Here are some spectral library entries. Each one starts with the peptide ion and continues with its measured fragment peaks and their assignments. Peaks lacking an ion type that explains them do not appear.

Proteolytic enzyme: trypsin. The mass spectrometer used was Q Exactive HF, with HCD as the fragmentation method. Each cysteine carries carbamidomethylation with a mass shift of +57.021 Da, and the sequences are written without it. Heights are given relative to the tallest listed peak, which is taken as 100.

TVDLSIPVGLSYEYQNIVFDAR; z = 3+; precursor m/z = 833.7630
120.081 16 Imm-F
136.075 73 Imm-Y
169.133 33 internal-PV-CO
173.128 83 a2
175.119 19 y1
181.097 6 y3²⁺
183.113 5 b2-H2O
197.128 17 internal-PV
201.123 47 b2
211.144 5 internal-IP
223.107 13 internal-SY-CO
229.116 11 internal-DL
240.134 5 internal-GLS-H2O
243.109 4 internal-QN
246.156 100 y2
251.103 8 internal-SY
254.149 33 internal-PVG
258.145 5 internal-GLS
265.117 6 internal-YE-CO
292.129 8 internal-YQ
293.114 7 internal-YE
298.139 28 b3-H2O
316.150 65 b3
328.187 4 internal-VDL
361.183 22 y3
367.235 21 internal-IPVG
380.146 8 internal-SYE
401.242 9 a4
411.222 14 b4-H2O
429.235 13 b4
454.266 15 internal-PVGLS
498.255 50 b5-H2O
508.250 52 y4
516.266 16 b5
607.319 63 y5
611.342 20 b6-H2O
617.326 6 internal-PVGLSY
629.352 8 b6
720.403 28 y6
817.421 5 y7-NH3
864.475 4 b9-H2O
882.488 4 b9
927.459 7 y16-NH3²⁺
935.972 18 y16²⁺
945.482 14 y8-NH3
962.503 41 y8
1108.542 5 y9-NH3
1125.566 55 y9
1236.603 6 y10-H2O
1237.597 7 y10-NH3
1254.610 36 y10
1417.676 24 y11
1487.680 6 y12-NH3
1504.706 38 y12
1617.795 6 y13
1674.824 21 y14
1870.944 5 y16
How sure: secure